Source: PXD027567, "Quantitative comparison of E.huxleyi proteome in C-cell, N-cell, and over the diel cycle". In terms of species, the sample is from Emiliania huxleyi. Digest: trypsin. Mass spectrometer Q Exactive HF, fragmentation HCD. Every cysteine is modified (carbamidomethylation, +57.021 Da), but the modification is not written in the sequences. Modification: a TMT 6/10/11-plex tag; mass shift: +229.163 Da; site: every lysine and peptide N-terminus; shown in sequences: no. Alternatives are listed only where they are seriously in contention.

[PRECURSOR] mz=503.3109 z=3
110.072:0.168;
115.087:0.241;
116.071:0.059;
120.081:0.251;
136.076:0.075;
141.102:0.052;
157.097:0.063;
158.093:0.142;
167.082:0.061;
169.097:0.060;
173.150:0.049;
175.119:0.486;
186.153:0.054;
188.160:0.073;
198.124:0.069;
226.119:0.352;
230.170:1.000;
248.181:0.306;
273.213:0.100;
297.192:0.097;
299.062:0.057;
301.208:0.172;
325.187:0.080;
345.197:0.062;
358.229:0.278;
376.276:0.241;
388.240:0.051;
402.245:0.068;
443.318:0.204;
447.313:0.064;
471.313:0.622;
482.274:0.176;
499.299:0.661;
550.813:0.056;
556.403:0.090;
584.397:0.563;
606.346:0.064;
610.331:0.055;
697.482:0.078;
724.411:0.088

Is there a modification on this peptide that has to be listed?
Negative.

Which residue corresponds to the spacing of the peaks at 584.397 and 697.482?
The distance between the peaks is 113.085, which fits the residue mass of leucine or isoleucine (L/I), 113.084.

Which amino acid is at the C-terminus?
That is arginine (R).

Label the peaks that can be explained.
141.102 -> internal PA-CO, 157.097 -> internal GV, 158.093 -> y1-NH3+, 169.097 -> internal PA, 175.119 -> y1+, 198.124 -> internal PQ-CO, 226.119 -> internal PQ, 230.170 -> cleaved tag, 273.213 -> a1+, 301.208 -> b1+, 325.187 -> internal PAGV, 358.229 -> b2+, 402.245 -> y4+, 443.318 -> a3+, 471.313 -> b3+, 482.274 -> y5-NH3+, 499.299 -> y5+, 556.403 -> a4+, 584.397 -> b4+, 610.331 -> y6-NH3+, 697.482 -> b5+, 724.411 -> y7+

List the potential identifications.
AGLLLSPQPAGVR
Match confidence: secure, 99%

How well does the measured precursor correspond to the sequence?
The deviation from the calculated m/z of 503.3101 is +1.6 ppm.

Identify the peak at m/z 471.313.
Peak at m/z 471.313, assigned b3+: the first 3 residues (AGL), charge 1+.

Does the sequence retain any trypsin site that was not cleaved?
No, none.

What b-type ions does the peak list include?
b1, b2, b3, b4 and b5.